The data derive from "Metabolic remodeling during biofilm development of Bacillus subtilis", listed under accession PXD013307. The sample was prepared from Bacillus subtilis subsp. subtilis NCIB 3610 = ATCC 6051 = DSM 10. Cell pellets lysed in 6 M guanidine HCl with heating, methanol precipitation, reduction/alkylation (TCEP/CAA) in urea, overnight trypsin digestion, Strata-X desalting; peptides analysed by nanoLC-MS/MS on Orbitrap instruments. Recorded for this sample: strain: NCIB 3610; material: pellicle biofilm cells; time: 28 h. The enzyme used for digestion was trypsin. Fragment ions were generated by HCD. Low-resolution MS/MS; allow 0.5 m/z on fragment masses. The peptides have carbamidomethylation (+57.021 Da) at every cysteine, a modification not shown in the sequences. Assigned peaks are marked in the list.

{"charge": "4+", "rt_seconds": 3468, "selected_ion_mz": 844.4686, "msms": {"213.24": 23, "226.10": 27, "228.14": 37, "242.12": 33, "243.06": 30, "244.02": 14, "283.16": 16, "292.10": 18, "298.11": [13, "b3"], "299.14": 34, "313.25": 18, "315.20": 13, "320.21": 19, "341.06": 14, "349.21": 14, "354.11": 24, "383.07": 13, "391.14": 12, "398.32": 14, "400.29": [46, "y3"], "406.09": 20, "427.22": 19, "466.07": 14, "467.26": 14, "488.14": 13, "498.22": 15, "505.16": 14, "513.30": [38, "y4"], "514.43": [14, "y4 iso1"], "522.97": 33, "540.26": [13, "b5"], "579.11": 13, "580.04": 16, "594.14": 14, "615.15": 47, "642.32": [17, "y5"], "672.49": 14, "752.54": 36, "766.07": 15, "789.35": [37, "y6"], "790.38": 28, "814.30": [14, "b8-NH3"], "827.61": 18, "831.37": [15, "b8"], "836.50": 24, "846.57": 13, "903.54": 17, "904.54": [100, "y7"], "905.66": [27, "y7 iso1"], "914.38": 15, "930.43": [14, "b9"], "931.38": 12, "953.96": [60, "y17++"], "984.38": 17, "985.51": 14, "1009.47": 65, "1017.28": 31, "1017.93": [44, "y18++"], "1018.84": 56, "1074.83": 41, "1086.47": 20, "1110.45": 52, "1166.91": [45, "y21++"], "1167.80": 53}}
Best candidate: LALQNAGYVINAIQVGGYKPSTVIDFEIPKR (confidence 99%)
Elemental formula: C155H248N40O44
Theoretical neutral mass: 3373.8398 Da
Error: +1.6 ppm
Cleavages seen: 12 of 30
Source protein: Alpha-galactosidase (melA, O34645)
Measured neutral mass: 3373.845 Da
Residues the ladder does not order: L1-L3, Q4-N5, A6-Y8, N11-I13, V15-I24, P29-R31